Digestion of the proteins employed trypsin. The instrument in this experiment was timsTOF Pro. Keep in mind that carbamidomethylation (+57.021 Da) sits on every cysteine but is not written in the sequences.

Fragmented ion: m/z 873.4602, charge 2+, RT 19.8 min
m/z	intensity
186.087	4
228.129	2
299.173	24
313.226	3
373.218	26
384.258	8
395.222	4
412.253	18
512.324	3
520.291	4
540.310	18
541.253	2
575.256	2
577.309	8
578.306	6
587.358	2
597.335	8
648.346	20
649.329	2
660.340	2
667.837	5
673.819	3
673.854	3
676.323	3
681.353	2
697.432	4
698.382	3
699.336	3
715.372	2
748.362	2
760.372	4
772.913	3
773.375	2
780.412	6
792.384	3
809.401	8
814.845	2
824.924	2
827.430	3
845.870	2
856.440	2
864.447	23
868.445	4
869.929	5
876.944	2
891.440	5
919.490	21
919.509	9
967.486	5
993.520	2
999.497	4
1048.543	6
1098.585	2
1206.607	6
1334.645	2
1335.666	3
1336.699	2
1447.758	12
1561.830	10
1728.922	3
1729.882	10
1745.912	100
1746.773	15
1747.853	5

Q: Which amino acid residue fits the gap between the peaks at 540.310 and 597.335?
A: With a residue mass of 57.021, glycine (G) matches the gap of 57.025.

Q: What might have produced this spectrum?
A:
- ANLIQGTEGTLAGFPTR (0.99)

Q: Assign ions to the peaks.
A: y3+ 373.218, y4+ 520.291, y5+ 577.309, y6+ 648.346, y9+ 919.490, y10+ 1048.543, y12+ 1206.607, y13+ 1334.645, y13++ 667.837, y14+ 1447.758, b2+ 186.087, b3+ 299.173, b4+ 412.253, b5+ 540.310, b6+ 597.335, b7+ 698.382, b8+ 827.430, b11+ 1098.585, y14-H2O++ 715.372, b4-NH3+ 395.222, b7-NH3+ 681.353, b8-H2O+ 809.401, b10-H2O+ 967.486, a4+ 384.258, p-H2O++ 864.447, p+ 1745.912

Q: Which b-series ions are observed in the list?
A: b2, b3, b4, b5, b6, b7, b8 and b11.

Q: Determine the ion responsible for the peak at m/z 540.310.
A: The peak at m/z 540.310 is the ion b5+, which here means the first 5 residues (ANLIQ), charge 1+.